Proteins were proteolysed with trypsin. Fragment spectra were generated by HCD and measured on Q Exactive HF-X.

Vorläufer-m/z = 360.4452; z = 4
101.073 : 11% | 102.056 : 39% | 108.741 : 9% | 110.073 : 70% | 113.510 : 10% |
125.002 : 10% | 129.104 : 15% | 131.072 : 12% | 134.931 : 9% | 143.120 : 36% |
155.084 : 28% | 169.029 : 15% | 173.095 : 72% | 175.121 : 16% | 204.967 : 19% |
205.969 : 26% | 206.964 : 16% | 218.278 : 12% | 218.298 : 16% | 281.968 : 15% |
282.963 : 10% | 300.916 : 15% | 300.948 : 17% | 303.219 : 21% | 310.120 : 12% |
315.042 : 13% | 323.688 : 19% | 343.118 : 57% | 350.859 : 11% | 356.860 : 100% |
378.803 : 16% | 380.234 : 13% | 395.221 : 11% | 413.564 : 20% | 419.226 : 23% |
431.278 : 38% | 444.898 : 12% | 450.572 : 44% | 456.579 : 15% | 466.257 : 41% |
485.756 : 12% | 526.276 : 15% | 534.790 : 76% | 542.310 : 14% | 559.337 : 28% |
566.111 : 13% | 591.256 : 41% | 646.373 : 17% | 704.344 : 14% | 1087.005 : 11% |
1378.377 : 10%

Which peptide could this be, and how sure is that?
AEGIHGDLSQQKR
Probability: 99%

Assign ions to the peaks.
- y1, 175.121
- y2, 303.219
- y3, 431.278
- y4, 559.337
- y5, 646.373
- y5++, 323.688
- y6++, 380.234
- y8++, 466.257
- y9++, 534.790
- y9+++, 356.860
- y11+++, 413.564
- y12+++, 456.579
- y4-NH3, 542.310
- y9-NH3++, 526.276
- a2, 173.095
- internal HGD, 310.120
- immonium Q, 101.073
- immonium E, 102.056
- immonium H, 110.073

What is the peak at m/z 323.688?
What appears at m/z 323.688 is y5++, namely the last 5 residues (SQQKR), charge 2+.